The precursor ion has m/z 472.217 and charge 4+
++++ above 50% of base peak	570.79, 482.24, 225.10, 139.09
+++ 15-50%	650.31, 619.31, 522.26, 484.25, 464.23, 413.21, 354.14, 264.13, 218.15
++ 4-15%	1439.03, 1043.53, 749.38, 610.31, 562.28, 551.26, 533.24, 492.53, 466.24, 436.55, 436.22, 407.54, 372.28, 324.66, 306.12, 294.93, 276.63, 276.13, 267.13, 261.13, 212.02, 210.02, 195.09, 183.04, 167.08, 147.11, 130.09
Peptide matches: {"HSEKS[Phospho]PPSTENKHEAK": "98%"}
Modified residues: phosphorylation on S5; Monoisotopic mass: 1884.8367 Da; Matched intensity: 62%; Protein match: UPF0547 protein C16orf87 (C16orf87, Q6PH81); Position in protein: 46-61; Measured neutral mass: 1884.839 Da
Peak annotations: 130.09 is y1-NH3, 147.11 is y1, 218.15 is y2, 225.10 is b2, 276.13 is b5-H3PO4(2+), 324.66 is b6-H3PO4(2+), 354.14 is b3, 413.21 is y11(3+), 464.23 is b4-H2O, 466.24 is y4-H2O, 482.24 is b4, 484.25 is y4, 522.26 is y9(2+), 551.26 is b5-H3PO4, 570.79 is y10(2+), 610.31 is y11-H2O(2+), 619.31 is y11(2+)

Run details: The sample is from Homo sapiens. These spectra were measured on Q Exactive.